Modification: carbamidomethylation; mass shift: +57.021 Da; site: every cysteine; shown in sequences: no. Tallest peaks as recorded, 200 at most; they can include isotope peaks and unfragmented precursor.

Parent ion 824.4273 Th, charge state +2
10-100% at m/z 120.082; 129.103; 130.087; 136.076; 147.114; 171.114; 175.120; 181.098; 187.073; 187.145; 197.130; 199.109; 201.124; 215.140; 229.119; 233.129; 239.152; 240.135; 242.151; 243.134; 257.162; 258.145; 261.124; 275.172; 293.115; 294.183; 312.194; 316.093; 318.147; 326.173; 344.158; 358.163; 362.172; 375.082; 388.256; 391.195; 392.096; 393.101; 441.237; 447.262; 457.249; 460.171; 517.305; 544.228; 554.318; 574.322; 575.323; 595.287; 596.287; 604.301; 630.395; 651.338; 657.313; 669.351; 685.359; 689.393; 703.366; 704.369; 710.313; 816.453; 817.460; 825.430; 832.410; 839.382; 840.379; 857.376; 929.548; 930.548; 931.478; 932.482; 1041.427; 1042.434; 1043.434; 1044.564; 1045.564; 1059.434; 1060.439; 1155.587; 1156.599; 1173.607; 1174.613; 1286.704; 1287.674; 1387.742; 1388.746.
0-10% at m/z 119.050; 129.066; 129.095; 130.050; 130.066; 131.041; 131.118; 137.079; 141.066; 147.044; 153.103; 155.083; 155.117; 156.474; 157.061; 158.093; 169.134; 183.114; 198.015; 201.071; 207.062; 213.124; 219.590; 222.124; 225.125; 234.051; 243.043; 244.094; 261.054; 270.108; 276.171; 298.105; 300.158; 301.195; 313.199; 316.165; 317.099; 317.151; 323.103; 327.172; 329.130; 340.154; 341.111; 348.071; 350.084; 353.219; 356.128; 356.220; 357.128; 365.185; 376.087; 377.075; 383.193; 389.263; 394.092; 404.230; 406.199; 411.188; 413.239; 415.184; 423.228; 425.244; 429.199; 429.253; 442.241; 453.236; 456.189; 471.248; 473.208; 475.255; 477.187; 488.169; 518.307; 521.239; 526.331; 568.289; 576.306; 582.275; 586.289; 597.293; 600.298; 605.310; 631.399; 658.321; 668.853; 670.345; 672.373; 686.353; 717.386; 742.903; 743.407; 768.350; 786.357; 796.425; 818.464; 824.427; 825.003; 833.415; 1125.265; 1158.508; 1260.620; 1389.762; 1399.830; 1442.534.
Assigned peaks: 816.45 y7, 931.48 y8, 1044.56 y9, 574.32 y5, 1173.61 y10, 136.08 imm Y, 441.24 PTLE internal, 703.37 y6, 261.12 b2, 233.13 a2, 388.26 y3, 294.18 PTL-H2O internal, 362.17 b3, 1286.70 y11, 181.10 PT-H2O internal, 344.16 b3-H2O, 817.46 y7 isotope, 1174.61 y10 isotope, 258.15 y2-NH3, 1045.56 y9 isotope, 199.11 PT internal, 1387.74 y12, 129.10 y1-H2O, 932.48 y8 isotope, 215.14 TL internal, 187.15 TL-CO internal, 243.13 LE internal, 257.16 y2-H2O, 1388.75 y12 isotope, 669.35 PTLEID internal, 517.31 y4, 201.12 ID-CO internal, 1155.59 y10-H2O, 275.17 y2, 147.11 y1, 575.32 y5 isotope, 242.15 LQ internal, 197.13 TL-H2O internal, 171.11 PT-CO internal, 554.32 PTLEI internal, 604.30 b5, 447.26 a4, 832.41 b7, 1156.60 y10-H2O isotope, 312.19 PTL internal, 685.36 y6-H2O, 130.09 y1-NH3, 229.12 ID internal, 358.16 EID internal, 457.25 b4-H2O, 704.37 y6 isotope, 689.39 a6, 187.07 EG internal, 586.29 b5-H2O, 340.15 EID-H2O internal, 300.16 IEG internal, 429.20 IEGE internal, 356.22 LEI internal, 576.31 a5, 742.90 y13^2, 475.26 b4, 818.46 y7 2nd isotope, 442.24 PTLE internal isotope, 743.41 y13^2 isotope, 605.31 b5 isotope, 225.13 LE-H2O internal, 717.39 b6, 1260.62 b11, 471.25 LEID internal, 415.18 DIEG internal, 518.31 y4 isotope, 833.42 b7 isotope, 824.43 parent^2, 313.20 PTL internal isotope, 137.08 imm Y isotope
Assignment: YPTLEIDIEGELQK
Probability correct: 0.99
PTMs: none; Precursor mass error: -0.2 ppm; Share of listed intensity explained: 67%

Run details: The sample material stems from Homo sapiens. Fragmentation technique: HCD.